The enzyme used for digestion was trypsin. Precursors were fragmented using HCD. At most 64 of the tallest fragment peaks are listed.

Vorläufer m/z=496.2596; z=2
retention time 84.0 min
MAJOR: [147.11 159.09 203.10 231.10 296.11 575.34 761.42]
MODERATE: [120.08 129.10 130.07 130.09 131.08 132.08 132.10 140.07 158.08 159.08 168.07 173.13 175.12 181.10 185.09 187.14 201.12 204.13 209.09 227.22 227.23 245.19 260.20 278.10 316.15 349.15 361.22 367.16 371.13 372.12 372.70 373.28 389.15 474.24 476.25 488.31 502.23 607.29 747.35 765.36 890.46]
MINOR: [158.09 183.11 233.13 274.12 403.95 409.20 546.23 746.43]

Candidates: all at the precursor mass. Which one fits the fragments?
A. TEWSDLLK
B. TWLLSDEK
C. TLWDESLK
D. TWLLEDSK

A fits best.

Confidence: 99%
Ions assigned:
mz,ion
129.10,y1-H2O
130.09,y1-NH3
147.11,y1
159.09,immonium W
203.10,a2
231.10,b2
260.20,y2
274.12,int(WS)
316.15,int(SDL)
371.13,int(WSD-H2O)
372.70,y6-NH3++
373.28,y3
389.15,int(WSD)
488.31,y4
502.23,int(WSDL)
575.34,y5
761.42,y6
890.46,y7